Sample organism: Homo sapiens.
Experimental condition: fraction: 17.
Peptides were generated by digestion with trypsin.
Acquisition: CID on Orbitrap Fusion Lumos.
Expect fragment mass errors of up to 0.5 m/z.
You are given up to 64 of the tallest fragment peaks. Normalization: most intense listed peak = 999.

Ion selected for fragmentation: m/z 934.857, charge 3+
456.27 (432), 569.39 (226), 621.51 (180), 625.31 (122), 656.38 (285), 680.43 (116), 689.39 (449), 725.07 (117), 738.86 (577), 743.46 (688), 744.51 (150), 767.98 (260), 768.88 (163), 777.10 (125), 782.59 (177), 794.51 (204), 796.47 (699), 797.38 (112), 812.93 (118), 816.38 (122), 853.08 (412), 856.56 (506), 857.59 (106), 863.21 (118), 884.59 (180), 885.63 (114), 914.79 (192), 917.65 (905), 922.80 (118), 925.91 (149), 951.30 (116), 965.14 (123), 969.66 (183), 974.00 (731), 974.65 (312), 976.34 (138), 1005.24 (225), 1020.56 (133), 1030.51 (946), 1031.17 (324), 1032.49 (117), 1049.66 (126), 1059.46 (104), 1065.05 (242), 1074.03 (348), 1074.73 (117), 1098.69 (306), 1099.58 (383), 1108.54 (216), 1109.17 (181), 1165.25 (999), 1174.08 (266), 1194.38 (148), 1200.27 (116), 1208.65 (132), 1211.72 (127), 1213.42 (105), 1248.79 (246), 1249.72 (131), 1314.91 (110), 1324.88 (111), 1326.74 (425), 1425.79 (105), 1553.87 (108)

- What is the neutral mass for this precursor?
  The value is 2801.549 Da, the product of (m/z − 1.00728) and 3.

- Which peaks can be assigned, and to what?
  1165.25  b19-H2O^2 or y21-H2O^2
1030.51  b16^2
917.65  b14^2
974.00  b15^2
796.47  b12^2
743.46  y7
738.86  b11^2
856.56  y8
689.39  b10^2
456.27  y4
1326.74  y12
853.08  b13^2
1074.03  b17^2
1098.69  y10
656.38  y6
1174.08  y21^2 or b19^2
1065.05  b17-H2O^2
569.39  y5
1005.24  y18^2
794.51  b5
969.66  y9
744.51  y7 M+1
1020.56  b7
1211.72  y11
965.14  b15-H2O^2
625.31  b9^2
680.43  b4
1314.91  b22^2
1553.87  y14
857.59  y8 M+1
1425.79  y13

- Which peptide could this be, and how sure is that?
  [TMT6plex]-ILSHNPETQQVDIEILSSLPALR [0.99]

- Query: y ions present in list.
  y4, y5, y6, y7, y8, y9, y10, y11, y12, y13, y14 and y18.

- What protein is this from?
  Coilin (COIL, P38432), residues 500 to 522.

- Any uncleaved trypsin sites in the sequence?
  Count: 0.